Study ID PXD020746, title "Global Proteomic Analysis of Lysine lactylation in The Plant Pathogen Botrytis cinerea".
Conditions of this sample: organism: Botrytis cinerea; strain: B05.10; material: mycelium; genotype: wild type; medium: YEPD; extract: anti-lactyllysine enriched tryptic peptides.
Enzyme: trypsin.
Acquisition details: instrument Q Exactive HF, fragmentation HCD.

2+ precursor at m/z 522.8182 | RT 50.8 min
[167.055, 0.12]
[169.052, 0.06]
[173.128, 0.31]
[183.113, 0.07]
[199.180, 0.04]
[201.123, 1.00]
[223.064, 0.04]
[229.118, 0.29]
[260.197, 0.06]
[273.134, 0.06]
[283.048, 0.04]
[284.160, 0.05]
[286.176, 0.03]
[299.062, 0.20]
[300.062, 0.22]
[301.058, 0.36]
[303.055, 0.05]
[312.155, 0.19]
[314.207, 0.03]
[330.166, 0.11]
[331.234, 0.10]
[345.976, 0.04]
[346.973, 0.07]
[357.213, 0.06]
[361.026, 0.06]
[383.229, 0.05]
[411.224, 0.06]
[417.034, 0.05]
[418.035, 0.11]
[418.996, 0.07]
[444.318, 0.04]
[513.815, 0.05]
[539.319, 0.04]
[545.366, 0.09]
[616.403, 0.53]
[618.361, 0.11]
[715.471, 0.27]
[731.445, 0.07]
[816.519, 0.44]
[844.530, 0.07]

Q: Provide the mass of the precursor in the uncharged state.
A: 1043.622 Da [(m/z − 1.00728) × 2].

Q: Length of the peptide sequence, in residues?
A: Number of residues: 10.

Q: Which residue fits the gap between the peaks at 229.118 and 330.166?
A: The gap comes to 101.048. The residue that fits is threonine (T), residue mass 101.048.

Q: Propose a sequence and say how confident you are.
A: DLTVATIALK
Assignment confidence: confident

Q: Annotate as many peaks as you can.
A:
- 201.12: a_2
- 229.12: b_2
- 260.20: y_2
- 286.18: internal-ATI
- 312.16: b_3-18
- 314.21: y_3-17
- 330.17: b_3
- 331.23: y_3
- 357.21: internal-ATIA
- 411.22: b_4-18
- 444.32: y_4
- 513.82: p-18^2
- 545.37: y_5
- 616.40: y_6
- 715.47: y_7
- 816.52: y_8

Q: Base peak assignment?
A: The signal at m/z 201.123 is annotated a_2: the first 2 residues (DL), charge 1+, minus CO.

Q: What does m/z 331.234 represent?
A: That's y_3 at m/z 331.234, in other words the last 3 residues (ALK), charge 1+.

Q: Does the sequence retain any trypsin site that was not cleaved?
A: None were missed.

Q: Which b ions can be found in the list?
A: b2 and b3.